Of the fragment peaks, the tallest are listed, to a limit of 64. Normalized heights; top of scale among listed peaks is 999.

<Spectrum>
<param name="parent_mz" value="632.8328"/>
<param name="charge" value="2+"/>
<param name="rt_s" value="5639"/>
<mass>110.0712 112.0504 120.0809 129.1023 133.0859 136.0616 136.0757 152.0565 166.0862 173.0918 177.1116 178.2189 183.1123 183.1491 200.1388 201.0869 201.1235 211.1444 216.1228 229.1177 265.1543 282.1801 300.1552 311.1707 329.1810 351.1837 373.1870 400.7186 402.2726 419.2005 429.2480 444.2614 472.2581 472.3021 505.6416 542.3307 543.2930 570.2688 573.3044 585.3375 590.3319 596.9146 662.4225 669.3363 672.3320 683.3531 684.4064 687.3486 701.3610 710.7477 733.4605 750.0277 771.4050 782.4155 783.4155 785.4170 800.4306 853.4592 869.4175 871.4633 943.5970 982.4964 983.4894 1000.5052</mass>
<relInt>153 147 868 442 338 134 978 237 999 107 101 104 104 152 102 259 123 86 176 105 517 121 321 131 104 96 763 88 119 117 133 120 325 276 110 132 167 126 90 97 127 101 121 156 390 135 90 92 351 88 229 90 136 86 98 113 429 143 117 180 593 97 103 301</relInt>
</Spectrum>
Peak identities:
166.09,y1 +F
265.15,y2 +V
201.12,b2 +LS
329.18,b3 +Q
573.30,b5 +PF
701.36,b6 +Q
800.43,b7 +V
871.46,b8 +A
1000.51,b9 +E
183.11,b2-H2O
311.17,b3-H2O
683.35,b6-H2O
782.42,b7-H2O
853.46,b8-H2O
982.50,b9-H2O
983.49,b9-NH3
300.16,internal VAE
373.19,internal QPF
472.26,internal PFQV
543.29,internal PFQVA
672.33,internal PFQVAE
120.08,imm. F
Sequence: LSQPFQVAEVF
Reliability: very strong, 99%
Other contenders: none close
PTMs: none | Elemental formula: C60H89N13O17 | Calculated monoisotopic mass: 1263.6499 Da | Precursor error: +0.9 ppm | Bond coverage: 8 of 10 | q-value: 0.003 | Source protein: ATP synthase F(1) complex subunit beta, mitochondrial (ATP5F1B, P06576) | Organism: Homo sapiens | Neutral mass: 1263.651 Da | Order not fixed by the main ion series: L1-S2, P4-F5
Probable second peptide in the scan: TGYPLAFIAAKI (2+), giving y4 402.27, y6 662.42, y7 733.46, y9 943.60

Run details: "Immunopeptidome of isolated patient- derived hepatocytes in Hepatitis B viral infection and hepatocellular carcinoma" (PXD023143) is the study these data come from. Source species: Homo sapiens. Experimental condition: extract: HLA-I bound peptides (immunoprecipitation). Protease treatment was omitted before the peptides were measured. Measured on Orbitrap Fusion Lumos (HCD).